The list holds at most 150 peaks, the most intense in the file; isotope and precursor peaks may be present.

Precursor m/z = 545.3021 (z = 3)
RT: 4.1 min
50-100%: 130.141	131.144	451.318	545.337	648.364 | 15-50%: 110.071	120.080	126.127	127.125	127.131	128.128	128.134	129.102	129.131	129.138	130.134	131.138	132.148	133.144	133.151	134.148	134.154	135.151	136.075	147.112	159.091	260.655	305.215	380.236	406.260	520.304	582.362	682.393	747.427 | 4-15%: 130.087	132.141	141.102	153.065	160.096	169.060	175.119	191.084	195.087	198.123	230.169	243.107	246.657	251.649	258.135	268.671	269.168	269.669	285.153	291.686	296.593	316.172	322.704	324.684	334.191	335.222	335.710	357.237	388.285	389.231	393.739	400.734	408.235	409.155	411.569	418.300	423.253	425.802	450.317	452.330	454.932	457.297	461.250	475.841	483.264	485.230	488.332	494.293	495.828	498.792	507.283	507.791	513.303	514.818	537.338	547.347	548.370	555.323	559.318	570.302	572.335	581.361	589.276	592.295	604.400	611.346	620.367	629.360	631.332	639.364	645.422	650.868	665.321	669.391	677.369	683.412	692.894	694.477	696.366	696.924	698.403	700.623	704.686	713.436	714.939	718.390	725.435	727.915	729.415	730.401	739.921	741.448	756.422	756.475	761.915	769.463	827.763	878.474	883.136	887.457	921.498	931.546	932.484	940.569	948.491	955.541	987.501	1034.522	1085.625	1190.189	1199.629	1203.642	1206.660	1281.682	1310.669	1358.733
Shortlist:
1. [+304.2071]-TNQVMSSMK[+304.2071] | very strong
Chemical formula: C56[13C]14H122N14[15N]4O21S2 | Intensity explained: 51% | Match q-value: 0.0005 | Protein match: RUN and FYVE domain-containing protein 1 (RUFY1, Q96T51) | Observed mass: 1632.884 Da
Assigned peaks:
mz,ion
451.318,y1
582.362,y2
291.686,y2++
669.391,y3
756.422,y4
887.457,y5
406.260,b1
520.304,b2
648.364,b3
747.427,b4
878.474,b5
631.332,b3-NH3
729.415,b4-H2O
730.401,b4-NH3
1034.522,b7-H2O
620.367,a3
305.215,tag ion
126.127,reporter ion
127.125,reporter ion
127.131,reporter ion
128.128,reporter ion
128.134,reporter ion
129.131,reporter ion
129.138,reporter ion
130.134,reporter ion
130.141,reporter ion
131.138,reporter ion
131.144,reporter ion
132.141,reporter ion
132.148,reporter ion
133.144,reporter ion
133.151,reporter ion
134.148,reporter ion
134.154,reporter ion
135.151,reporter ion

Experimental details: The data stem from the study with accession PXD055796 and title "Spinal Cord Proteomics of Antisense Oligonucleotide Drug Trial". Taxonomy: Homo sapiens. The sample: run type: fraction series; material: spinal cord tissue; extract: high-pH reversed-phase peptide fraction; fraction: 06. Digest: trypsin. The spectra come from Orbitrap Astral, and fragmentation was by HCD.